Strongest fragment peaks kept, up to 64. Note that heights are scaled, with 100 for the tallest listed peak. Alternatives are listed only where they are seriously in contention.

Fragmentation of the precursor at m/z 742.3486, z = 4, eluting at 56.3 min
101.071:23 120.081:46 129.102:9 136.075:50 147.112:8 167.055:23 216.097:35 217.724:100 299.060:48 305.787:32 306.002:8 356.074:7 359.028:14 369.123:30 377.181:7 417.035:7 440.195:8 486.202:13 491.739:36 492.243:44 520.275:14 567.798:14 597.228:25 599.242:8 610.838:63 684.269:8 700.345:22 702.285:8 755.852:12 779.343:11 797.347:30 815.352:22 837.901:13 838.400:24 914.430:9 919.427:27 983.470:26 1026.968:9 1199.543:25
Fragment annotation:
147.112: y1
520.275: y4
983.470: y8
492.243: y8^2
1199.543: y10
700.345: y12^2
837.901: y14^2
919.427: y15^2
1026.968: y17^2
486.202: b4
702.285: b6
815.352: b7
914.430: b8
129.102: y1-H2O
755.852: y13-NH3^2
369.123: b3-H2O
597.228: b5-H2O
684.269: b6-H2O
797.347: b7-H2O
216.097: SQ internal
377.181: FQT internal
101.071: immonium Q
120.081: immonium F
136.075: immonium Y
838.400: y14^2 M+1
Top hit: EPC[Carbamidomethyl]VESLVSQYFQTVTDYGKDLMEK (0.90)
PTMs: carbamidomethylation on C3 | Formula: C130H200N30O45S2 | Mass error: -2.4 ppm | Intensity explained: 59% | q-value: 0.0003 | Taxon: Homo sapiens | Order taken from the database: E1-V4, E5-S6, S9-Q10, F12-Q13, T14-V15, T16-D17, Y18-D21, L22-E24

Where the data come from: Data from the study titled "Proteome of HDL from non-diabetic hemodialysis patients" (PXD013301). Taxonomy: Homo sapiens. Recorded for this sample: material: HDL from plasma; clinical group: healthy control (potential kidney donor). The protease here was trypsin. Mass spectrometer used: Q Exactive.